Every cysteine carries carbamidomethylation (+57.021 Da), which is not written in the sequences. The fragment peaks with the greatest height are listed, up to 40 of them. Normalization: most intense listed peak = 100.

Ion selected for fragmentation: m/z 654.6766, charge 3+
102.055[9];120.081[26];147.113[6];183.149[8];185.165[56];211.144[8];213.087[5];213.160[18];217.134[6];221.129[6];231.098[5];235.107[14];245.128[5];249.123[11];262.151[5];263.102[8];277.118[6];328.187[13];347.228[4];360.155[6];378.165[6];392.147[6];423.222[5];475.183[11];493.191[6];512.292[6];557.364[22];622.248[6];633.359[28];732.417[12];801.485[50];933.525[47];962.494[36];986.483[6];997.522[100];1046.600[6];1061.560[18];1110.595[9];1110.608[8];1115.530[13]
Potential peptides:
* LVDFETFLPM(ox)LQHISR (probable, 90%)
Mods: oxidation on M10
Formula: C90H140N22O25S
Explained intensity: 50%
Bond coverage: 6 of 15
Protein: Myosin light chain 3, skeletal muscle isoform-like (LOC141385692, A0AC58JMT9)
Species: Danio rerio
Residues the ladder does not order: L1-V2, F4-F7, P9-Q12, H13-I14, S15-R16
Identified fragments: immonium E (102.055) | immonium F (120.081) | a2 (185.165) | b2 (213.160) | y2 (262.151) | b3 (328.187) | internal-FET-H2O (360.155) | internal-FET (378.165) | internal-DFE (392.147) | internal-DFET (493.191) | y4 (512.292) | y8-CH4SO (933.525) | y8 (997.522) | y9 (1110.608)

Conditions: Species sampled: Danio rerio. Sample conditions: material: larval heads. Digestion was done with trypsin. The instrument was Q Exactive. The software merged each recognised isotope cluster into one peak at charge 1.